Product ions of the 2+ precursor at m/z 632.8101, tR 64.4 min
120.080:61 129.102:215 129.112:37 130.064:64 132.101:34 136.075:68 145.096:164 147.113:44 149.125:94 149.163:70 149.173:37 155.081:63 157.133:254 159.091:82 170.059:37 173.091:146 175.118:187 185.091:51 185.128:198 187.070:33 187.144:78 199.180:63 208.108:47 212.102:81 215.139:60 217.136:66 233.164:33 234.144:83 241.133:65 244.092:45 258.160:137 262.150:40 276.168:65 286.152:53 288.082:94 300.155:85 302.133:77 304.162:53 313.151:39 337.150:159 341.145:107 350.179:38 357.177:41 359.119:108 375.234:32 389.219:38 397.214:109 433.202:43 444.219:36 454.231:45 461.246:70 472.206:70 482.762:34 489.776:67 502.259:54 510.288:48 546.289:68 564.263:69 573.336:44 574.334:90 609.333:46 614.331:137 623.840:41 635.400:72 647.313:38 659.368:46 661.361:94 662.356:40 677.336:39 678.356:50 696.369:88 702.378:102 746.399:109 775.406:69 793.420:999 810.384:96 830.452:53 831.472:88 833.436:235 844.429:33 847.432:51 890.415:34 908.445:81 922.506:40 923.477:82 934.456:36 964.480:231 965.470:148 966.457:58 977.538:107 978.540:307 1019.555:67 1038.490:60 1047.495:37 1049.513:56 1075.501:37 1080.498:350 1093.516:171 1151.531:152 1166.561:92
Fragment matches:
y1 +R 175.118
y2 +S 262.150
y3 +L 375.234
y5 +SF 609.333
y6 +S 696.369
y7 +P 793.420
y7++ 397.214
y8 +D 908.445
y9 +G 965.470
y10 +D 1080.498
y11 +A 1151.531
b2 +LA 185.128
b3 +D 300.155
b4 +G 357.177
b5 +D 472.206
y6-H2O 678.356
y7-H2O 775.406
a2 157.133
int(ADG) 244.092
int(DGD) 288.082
int(ADGD) 359.119
immonium F 120.080
immonium R 129.112
Best hit: LADGDPSSFLSR
Est. probability: 0.99
Formula: C54H85N15O20
Precursor mass error: -3.1 ppm
Cleavages seen: 10 of 11
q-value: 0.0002
Order taken from the database: S8-F9

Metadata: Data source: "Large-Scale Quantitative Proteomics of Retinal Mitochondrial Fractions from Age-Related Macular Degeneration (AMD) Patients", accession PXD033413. The sample was prepared from Homo sapiens. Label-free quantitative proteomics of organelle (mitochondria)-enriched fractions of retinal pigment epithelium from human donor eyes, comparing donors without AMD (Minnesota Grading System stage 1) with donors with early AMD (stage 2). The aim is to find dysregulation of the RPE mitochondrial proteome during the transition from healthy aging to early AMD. Experimental condition: material: retinal pigment epithelium, organelle-enriched fraction; clinical group: early AMD (Minnesota Grading System stage 2). The enzyme used for digestion was trypsin. The peptides were measured on Orbitrap Fusion Lumos.